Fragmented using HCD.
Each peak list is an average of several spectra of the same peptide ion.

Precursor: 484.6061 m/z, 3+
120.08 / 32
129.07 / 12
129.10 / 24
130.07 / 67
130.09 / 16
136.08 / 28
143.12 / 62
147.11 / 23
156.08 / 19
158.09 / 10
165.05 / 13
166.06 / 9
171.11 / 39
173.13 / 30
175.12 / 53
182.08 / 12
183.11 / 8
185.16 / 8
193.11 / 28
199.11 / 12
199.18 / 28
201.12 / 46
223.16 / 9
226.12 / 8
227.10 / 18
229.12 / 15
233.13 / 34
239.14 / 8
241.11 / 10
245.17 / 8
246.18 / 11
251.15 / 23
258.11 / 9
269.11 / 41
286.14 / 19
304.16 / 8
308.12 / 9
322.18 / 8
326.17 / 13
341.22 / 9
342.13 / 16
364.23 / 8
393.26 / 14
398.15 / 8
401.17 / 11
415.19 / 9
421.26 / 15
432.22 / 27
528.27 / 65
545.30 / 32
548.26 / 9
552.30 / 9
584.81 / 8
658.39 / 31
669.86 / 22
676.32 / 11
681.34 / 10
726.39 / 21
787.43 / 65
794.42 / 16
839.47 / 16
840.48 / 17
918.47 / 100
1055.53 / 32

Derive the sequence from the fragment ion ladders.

The precursor sits at m/z 484.6061 with charge 3+, so the neutral mass is 1450.796 Da.

We read the y series from the C-terminus, starting from water plus a proton (19.018):
y1 175.12: +156.10 = R
y2 304.16: +129.04 = E
y3 432.22: +128.06 = Q
y4 545.30: +113.08 = L/I
y5 658.39: +113.09 = L/I
y6 787.43: +129.04 = E
y7 918.47: +131.04 = M
y8 1055.53: +137.06 = H
Difference between MH+ and the last y ion: 396.27 = an unresolved gap

b fragments, read from the N-terminus, starting with one proton (1.007):
b2 171.11: +170.10 = a gap that fits A + V, or G + L/I (order open)
b 794.42: +623.31 = an unresolved gap

From b 171.11, y 1055.53 and the neutral mass: 226.17 = perhaps L/I + L/I

That gives [170.10][226.17]HMELLQER; these steps do not settle the rest. Mass does not tell L from I, so L stands for either.

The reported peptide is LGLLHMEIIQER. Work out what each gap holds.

170.10: LG, 170.106 by calculation
226.17: LL, 226.168 by calculation
Whole peptide: calculated 1450.797 Da, measured 1450.796.

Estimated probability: 99%
Ions assigned:
a2 143.12
y1-NH3 158.09
b2 171.11
y1 175.12
internal-LH-CO 223.16
internal-HM-CO 241.11
internal-LH 251.15
internal-QE 258.11
internal-HM 269.11
y2 304.16
internal-LLH 364.23
internal-HME 398.15
y3-NH3 415.19
internal-GLLH 421.26
y3 432.22
y8++ 528.27
y4 545.30
y9++ 584.81
y5 658.39
y11++ 669.86
y6 787.43
b7 794.42
y7 918.47
y8 1055.53